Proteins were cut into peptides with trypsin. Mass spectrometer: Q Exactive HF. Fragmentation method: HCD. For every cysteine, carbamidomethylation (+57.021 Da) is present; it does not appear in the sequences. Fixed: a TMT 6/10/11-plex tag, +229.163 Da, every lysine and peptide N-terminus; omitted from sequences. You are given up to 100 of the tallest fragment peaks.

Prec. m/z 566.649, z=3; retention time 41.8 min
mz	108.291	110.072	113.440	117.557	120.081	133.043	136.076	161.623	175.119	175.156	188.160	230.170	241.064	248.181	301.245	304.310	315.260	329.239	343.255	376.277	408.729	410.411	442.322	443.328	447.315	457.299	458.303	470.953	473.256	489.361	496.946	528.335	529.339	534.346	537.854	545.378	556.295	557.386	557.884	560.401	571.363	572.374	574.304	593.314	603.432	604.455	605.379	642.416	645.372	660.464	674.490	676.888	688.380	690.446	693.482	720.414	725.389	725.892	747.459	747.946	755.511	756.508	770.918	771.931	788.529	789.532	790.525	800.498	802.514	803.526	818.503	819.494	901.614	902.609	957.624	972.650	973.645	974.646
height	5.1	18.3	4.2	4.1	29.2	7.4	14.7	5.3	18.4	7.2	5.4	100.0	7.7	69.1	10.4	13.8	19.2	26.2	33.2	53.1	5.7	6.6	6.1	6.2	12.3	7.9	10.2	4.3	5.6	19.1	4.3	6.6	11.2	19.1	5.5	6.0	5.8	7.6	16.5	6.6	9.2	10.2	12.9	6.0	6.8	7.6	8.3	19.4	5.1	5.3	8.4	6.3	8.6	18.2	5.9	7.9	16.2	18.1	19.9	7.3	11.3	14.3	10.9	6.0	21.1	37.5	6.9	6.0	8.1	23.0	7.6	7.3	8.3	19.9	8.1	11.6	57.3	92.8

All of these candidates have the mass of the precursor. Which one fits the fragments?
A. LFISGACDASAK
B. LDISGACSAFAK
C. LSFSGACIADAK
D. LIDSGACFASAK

Choice A, LFISGACDASAK.

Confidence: very high, 99%
Annotated peaks: y1 +K (376.277) | y2 +A (447.315) | y3 +S (534.346) | y4 +A (605.379) | y5 +D (720.414) | b1 +L (343.255) | b4 +FIS (690.446) | b5 +G (747.459) | b6 +A (818.503) | b6-H2O (800.498) | a1 (315.260) | imm F (120.081) | imm C(cam) (133.043) | cleaved tag (230.170)